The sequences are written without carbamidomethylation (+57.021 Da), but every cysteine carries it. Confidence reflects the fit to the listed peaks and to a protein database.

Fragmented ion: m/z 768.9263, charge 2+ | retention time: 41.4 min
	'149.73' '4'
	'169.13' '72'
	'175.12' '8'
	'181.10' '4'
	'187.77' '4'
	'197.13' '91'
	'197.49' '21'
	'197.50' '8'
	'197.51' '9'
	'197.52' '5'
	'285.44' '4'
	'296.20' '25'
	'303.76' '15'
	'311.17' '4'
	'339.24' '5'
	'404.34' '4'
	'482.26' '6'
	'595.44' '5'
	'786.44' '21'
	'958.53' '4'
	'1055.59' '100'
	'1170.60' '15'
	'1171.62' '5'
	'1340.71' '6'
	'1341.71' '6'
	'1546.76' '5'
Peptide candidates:
#1 PVVADPTAPNVTVTR, confident
PTMs: none
Molecular formula: C67H113N19O22
Backbone bonds with an ion: 7 of 14
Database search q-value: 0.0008
From protein: Rho GDP dissociation inhibitor beta (ARHGDIB, A0A9L0TM36)
Termini: one end was not made by the enzyme
Order not shown by the fragments: P1-V2, T7-A8, P9-T14
Annotation: 175.12: y1 +R | 786.44: y7 | 958.53: y9 +TA | 1055.59: y10 +P | 1170.60: y11 +D | 1340.71: y13 +VA | 197.13: b2 +PV | 296.20: b3 +V | 482.26: b5 +AD | 169.13: a2 | 311.17: internal PNV | 1341.71: y13 13C

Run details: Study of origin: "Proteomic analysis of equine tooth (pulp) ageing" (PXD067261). In terms of species, the sample is from Equus caballus. Sample conditions: material: dental pulp of cheek tooth; extract: guanidine hydrochloride extract. The peptides result from digestion with trypsin. The instrument was Q Exactive HF.